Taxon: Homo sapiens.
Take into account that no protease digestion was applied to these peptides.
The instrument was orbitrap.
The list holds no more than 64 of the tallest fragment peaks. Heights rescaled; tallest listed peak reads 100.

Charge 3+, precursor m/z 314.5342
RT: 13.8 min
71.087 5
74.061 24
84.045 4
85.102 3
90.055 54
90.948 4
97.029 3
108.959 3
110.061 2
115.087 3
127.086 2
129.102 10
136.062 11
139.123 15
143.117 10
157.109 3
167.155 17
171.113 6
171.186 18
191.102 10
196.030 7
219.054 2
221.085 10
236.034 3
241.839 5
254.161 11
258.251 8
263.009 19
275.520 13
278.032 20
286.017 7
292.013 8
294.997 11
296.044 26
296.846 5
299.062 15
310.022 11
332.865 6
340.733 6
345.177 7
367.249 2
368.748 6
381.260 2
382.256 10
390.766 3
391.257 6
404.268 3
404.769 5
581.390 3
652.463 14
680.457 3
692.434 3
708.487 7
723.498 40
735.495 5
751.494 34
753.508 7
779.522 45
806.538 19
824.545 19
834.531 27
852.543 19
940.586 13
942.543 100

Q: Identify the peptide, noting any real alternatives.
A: RPKKGLATA (confidence 99%)

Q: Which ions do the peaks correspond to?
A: y1 90.055, y2 191.102, b2 254.161, b3 382.256, b6 680.457, b6^2 340.733, b7 751.494, b8 852.543, b7-H2O^2 367.249, b8-H2O 834.531, a6 652.463, a7 723.498, a8 824.545, immonium T 74.061

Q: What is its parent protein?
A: Histone lysine demethylase PHF8 (PHF8, Q9UPP1), residues 1034 to 1042.

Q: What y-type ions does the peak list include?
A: y1 and y2.

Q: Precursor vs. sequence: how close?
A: Calculated m/z: 314.5345; error: -1.1 ppm.

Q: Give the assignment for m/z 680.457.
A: Ion b6 is the peak at m/z 680.457: the first 6 residues (RPKKGL), charge 1+.